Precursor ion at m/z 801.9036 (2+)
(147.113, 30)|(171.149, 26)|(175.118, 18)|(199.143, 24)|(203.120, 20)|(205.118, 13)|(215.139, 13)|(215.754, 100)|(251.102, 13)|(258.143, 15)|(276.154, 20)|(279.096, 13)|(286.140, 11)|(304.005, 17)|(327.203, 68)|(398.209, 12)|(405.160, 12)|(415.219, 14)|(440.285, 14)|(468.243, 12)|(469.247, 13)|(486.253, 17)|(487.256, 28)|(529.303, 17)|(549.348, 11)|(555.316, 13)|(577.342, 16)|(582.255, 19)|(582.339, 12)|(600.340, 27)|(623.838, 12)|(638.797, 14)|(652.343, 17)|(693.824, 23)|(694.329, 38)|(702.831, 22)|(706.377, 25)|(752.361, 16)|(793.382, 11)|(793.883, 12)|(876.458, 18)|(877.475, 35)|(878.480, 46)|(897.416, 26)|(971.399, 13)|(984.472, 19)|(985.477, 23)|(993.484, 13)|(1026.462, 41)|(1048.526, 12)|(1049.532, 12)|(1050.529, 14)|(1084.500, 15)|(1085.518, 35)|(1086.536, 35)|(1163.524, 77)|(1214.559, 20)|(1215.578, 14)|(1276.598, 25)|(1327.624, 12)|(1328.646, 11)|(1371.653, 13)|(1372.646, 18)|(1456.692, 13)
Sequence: VVQLHEYSEELEK
Conf.: confident
PTMs: none | Chemical formula: C71H111N17O25 | Theoretical neutral mass: 1601.7937 Da | Error: -0.7 ppm | Explained intensity: 48% | Bond coverage: 10 of 12 | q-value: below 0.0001 | Protein's organism: Bos taurus
Peak annotations:
(147.113, 30) "y1+"|(171.149, 26) "a2+"|(175.118, 18) "unknown"|(199.143, 24) "b2+"|(203.120, 20) "unknown"|(205.118, 13) "unknown"|(215.139, 13) "unknown"|(215.754, 100) "unknown"|(251.102, 13) "internal YS"|(258.143, 15) "y2-H2O+"|(276.154, 20) "y2+"|(279.096, 13) "unknown"|(286.140, 11) "unknown"|(304.005, 17) "unknown"|(327.203, 68) "b3+"|(398.209, 12) "unknown"|(405.160, 12) "unknown"|(415.219, 14) "unknown"|(440.285, 14) "b4+"|(468.243, 12) "unknown"|(469.247, 13) "unknown"|(486.253, 17) "unknown"|(487.256, 28) "unknown"|(529.303, 17) "unknown"|(549.348, 11) "a5+"|(555.316, 13) "unknown"|(577.342, 16) "b5+"|(582.255, 19) "y9++"|(582.339, 12) "unknown"|(600.340, 27) "unknown"|(623.838, 12) "unknown"|(638.797, 14) "y10++"|(652.343, 17) "unknown"|(693.824, 23) "y11-H2O++"|(694.329, 38) "y11-NH3++"|(702.831, 22) "y11++"|(706.377, 25) "b6+"|(752.361, 16) "y12++"|(793.382, 11) "precursor-NH3++"|(793.883, 12) "precursor-NH3++ 13C"|(876.458, 18) "unknown"|(877.475, 35) "unknown"|(878.480, 46) "unknown"|(897.416, 26) "y7+"|(971.399, 13) "unknown"|(984.472, 19) "unknown"|(985.477, 23) "unknown"|(993.484, 13) "unknown"|(1026.462, 41) "y8+"|(1048.526, 12) "unknown"|(1049.532, 12) "unknown"|(1050.529, 14) "unknown"|(1084.500, 15) "unknown"|(1085.518, 35) "b9+"|(1086.536, 35) "unknown"|(1163.524, 77) "y9+"|(1214.559, 20) "b10+"|(1215.578, 14) "unknown"|(1276.598, 25) "y10+"|(1327.624, 12) "b11+"|(1328.646, 11) "unknown"|(1371.653, 13) "unknown"|(1372.646, 18) "unknown"|(1456.692, 13) "b12+"

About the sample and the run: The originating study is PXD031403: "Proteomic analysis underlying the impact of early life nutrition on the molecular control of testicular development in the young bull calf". Sample origin: Bos taurus. Experimental condition: material: testes parenchyma. The proteins underwent trypsin digestion. Instrument: Q Exactive (fragmentation by HCD).